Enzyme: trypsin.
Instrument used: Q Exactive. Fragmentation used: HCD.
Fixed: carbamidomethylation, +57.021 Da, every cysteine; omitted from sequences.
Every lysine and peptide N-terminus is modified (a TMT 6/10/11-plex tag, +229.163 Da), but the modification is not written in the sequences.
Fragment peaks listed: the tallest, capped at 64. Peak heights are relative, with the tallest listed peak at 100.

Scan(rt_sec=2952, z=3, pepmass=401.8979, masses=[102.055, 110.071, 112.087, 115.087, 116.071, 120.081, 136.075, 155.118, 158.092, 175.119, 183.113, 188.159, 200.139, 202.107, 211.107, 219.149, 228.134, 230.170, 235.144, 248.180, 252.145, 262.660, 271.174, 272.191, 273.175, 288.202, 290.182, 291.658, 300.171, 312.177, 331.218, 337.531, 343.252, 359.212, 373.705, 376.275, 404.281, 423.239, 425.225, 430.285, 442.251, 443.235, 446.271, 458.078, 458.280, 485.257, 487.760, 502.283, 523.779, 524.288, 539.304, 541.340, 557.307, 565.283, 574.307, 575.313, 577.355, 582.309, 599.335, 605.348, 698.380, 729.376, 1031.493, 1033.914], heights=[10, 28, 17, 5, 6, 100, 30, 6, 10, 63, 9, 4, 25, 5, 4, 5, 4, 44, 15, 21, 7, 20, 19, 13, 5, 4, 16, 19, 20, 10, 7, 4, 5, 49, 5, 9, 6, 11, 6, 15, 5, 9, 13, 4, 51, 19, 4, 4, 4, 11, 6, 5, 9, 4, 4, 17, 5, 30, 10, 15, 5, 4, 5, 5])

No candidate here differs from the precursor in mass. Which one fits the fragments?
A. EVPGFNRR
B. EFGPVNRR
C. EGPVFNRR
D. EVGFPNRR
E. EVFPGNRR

EVFPGNRR, option E.

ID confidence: 0.99
Labelled peaks: 175.119 (y1) | 331.218 (y2) | 502.283 (y4) | 599.335 (y5) | 300.171 (y5^2+) | 373.705 (y6^2+) | 423.239 (y7^2+) | 359.212 (b1) | 458.280 (b2) | 605.348 (b3) | 158.092 (y1-NH3) | 485.257 (y4-NH3) | 582.309 (y5-NH3) | 291.658 (y5-NH3^2+) | 729.376 (y6-NH3) | 430.285 (a2) | 577.355 (a3) | 425.225 (int PGNR) | 102.055 (imm. E) | 112.087 (imm. R-NH3) | 120.081 (imm. F) | 230.170 (intact tag)